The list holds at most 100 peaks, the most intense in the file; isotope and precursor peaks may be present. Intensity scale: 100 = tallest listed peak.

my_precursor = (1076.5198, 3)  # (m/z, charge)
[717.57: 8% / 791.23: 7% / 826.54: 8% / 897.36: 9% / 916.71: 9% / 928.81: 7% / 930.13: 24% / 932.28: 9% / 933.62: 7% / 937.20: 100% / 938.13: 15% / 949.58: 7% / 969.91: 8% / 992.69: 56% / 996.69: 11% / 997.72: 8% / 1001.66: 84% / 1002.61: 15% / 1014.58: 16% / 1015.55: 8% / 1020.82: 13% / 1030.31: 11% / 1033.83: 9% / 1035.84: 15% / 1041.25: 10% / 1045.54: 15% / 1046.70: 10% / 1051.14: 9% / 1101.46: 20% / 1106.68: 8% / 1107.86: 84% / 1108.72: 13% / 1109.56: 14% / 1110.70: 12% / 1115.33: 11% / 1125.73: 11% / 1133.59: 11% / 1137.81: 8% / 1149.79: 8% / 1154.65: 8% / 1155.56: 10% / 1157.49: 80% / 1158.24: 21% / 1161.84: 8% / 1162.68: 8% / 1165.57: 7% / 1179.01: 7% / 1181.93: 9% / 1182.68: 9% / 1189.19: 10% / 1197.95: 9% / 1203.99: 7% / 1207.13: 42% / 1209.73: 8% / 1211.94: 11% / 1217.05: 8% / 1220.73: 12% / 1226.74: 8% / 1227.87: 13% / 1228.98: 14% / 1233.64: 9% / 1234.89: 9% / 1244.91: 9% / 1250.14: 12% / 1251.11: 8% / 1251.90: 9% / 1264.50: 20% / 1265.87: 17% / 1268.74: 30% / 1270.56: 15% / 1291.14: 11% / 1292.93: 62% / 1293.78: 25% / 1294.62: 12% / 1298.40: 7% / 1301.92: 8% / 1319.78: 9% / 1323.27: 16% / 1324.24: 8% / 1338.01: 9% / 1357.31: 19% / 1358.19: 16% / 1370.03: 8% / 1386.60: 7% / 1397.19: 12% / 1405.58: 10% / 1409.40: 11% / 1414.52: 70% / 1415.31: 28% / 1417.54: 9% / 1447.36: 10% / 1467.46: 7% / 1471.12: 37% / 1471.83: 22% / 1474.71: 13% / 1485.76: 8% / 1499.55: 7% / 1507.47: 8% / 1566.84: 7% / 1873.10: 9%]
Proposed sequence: TWINEGDVVLVEPWDWQDEKANIEWR
Match confidence: 0.99
Other possibilities: n/a
Molecular formula: C148H211N37O45
Precursor error: +0.5 ppm
Bond coverage: 14 of 25
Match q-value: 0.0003
Protein match: Translation initiation factor 1A (tif1A2, D4GRU5)
Position in protein: 53-78
Precursor neutral mass: 3226.538 Da
Stretches of unproven order: T1-W2, D7-V8, P13-D15, W16-D18, E19-K20, A21-I23, E24-R26
Ions assigned:
y14++	937.20
y15++	1001.66
y17++	1107.86
y18++	1157.49
y23++	1414.52
y21++	1292.93
y15-H2O++	992.69
y24++	1471.12
y20++	1264.50
y22++	1357.31
b9+	1014.58
y8+	1045.54
b10-H2O+	1109.56
y11+	1474.71
b10-H2O+ 13C	1110.70
b20++	1220.73
y8+ 13C	1046.70
b8-H2O+	897.36
y16++	1051.14
b23++	1370.03
b9+ 13C	1015.55
b11-NH3+	1209.73
b11+	1226.74

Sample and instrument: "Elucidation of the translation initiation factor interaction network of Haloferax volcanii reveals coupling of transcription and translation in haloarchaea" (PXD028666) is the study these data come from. The sample was obtained from Haloferax volcanii. Recorded for this sample: material: cytoplasmic extract, nickel affinity eluate; extract: His6-tag co-affinity isolation, tryptic digest. Digestion was done with trypsin. How were the spectra acquired? On LTQ Orbitrap Velos, using CID. Fragment tolerance: 0.5 m/z.